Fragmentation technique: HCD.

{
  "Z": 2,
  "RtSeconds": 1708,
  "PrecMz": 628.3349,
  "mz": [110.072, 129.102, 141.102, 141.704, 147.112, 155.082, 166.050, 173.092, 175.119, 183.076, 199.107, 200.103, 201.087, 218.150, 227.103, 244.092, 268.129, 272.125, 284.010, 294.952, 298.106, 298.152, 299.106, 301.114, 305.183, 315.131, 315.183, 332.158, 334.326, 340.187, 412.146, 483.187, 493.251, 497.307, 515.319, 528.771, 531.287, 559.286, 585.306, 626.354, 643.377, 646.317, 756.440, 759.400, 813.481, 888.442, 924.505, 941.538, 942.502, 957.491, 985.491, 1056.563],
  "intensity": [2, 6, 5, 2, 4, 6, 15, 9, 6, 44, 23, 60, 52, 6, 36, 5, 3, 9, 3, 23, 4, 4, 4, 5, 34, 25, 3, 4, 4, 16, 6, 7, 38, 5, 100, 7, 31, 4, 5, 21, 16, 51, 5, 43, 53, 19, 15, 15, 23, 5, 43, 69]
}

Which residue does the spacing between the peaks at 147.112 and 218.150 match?
A residue mass of 71.037, that of alanine (A), matches the observed gap of 71.038.

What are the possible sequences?
- AQDQGLQPLSAK (confidence 99%)

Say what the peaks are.
y5 = 515.319 | y10 = 1056.563 | b2 = 200.103 | y8 = 813.481 | b2-17 = 183.076 | y3 = 305.183 | b3 = 315.131 | y6-17 = 626.354 | y6 = 643.377 | y9-17 = 924.505 | y9 = 941.538 | b5-17 = 483.187 | y2 = 218.150 | y1-18 = 129.102 | int DQG = 301.114 | y5-18 = 497.307 | int QD = 244.092 | b3-17 = 298.106 | y1 = 147.112

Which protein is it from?
Protocadherin-12 (PCDH12, Q9NPG4), residues 432 to 443.

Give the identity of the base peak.
m/z 515.319 represents y5, namely the last 5 residues (PLSAK), charge 1+.